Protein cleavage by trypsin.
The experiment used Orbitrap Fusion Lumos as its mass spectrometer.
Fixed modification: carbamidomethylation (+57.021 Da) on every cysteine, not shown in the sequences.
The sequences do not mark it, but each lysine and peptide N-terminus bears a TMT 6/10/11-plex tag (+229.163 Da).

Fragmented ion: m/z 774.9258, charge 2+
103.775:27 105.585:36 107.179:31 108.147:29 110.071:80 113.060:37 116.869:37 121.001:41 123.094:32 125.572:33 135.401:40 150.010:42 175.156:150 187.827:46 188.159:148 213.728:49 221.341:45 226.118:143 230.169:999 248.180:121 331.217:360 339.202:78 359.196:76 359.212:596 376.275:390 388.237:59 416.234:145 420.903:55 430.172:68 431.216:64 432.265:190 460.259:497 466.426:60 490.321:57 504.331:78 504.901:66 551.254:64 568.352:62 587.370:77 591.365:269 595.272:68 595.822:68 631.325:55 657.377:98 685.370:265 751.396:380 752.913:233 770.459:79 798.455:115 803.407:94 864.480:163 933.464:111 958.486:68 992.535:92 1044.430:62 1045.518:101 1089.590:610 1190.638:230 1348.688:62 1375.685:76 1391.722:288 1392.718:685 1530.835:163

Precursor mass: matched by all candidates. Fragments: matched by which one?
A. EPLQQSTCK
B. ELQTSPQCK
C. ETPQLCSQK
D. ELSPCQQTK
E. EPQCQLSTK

C, namely ETPQLCSQK. b and y ions matched in the spectrum: 4 for A, 4 for B, 15 for C, 4 for D and 4 for E.

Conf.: 0.99
Peaks accounted for:
376.275 → y1+
504.331 → y2+
591.365 → y3+
751.396 → y4+
864.480 → y5+
992.535 → y6+
1089.590 → y7+
1190.638 → y8+
595.822 → y8++
359.212 → b1+
460.259 → b2+
685.370 → b4+
798.455 → b5+
958.486 → b6+
1045.518 → b7+
331.217 → a1+
432.265 → a2+
657.377 → a4+
770.459 → a5+
226.118 → internal PQ
339.202 → internal PQL
230.169 → intact tag